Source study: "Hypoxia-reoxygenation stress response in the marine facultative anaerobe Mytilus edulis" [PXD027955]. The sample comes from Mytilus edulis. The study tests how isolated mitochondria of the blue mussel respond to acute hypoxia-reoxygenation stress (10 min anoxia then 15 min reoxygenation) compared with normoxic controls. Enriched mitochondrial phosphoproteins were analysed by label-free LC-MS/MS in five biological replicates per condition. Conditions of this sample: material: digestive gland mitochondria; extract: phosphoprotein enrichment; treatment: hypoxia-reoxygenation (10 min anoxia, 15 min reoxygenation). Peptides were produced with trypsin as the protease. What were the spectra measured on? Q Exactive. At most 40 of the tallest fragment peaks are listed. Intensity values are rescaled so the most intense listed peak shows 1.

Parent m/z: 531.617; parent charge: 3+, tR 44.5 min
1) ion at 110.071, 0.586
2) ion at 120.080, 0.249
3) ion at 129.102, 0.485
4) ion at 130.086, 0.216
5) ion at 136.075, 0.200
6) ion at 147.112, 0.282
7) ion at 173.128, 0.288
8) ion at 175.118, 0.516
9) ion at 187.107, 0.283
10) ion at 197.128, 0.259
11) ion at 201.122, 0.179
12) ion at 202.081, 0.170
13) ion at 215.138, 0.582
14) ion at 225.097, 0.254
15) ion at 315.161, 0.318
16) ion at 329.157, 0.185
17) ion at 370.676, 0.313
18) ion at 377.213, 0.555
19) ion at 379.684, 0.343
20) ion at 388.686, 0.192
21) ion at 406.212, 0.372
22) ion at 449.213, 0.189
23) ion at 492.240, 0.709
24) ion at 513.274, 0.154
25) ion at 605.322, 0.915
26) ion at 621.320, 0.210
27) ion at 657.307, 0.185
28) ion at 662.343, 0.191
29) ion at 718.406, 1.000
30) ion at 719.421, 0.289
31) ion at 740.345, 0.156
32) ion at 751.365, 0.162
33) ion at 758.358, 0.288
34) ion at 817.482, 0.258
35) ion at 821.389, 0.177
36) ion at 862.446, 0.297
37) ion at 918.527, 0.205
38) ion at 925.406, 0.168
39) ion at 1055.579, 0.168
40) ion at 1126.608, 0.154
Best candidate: EISHAHTVLIDTTR
ID confidence: 99%
Mods: none; Formula: C68H113N21O23; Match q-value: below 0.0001; From protein: DNAJC5 (MEDL_24286, A0A8S3RV80); Position in protein: 57-70; Order taken from the database: E1-H4
Peak assignments:
110.071	Imm-H
173.128	int IS-CO
175.118	y1
201.122	int IS
215.138	a2
225.097	int SH
329.157	b6-H2O^2+
377.213	y3
379.684	b7-H2O^2+
388.686	b7^2+
449.213	b4-H2O
492.240	y4
605.322	y5
657.307	b6-H2O
718.406	y6
758.358	b7-H2O
918.527	y8
1055.579	y9
1126.608	y10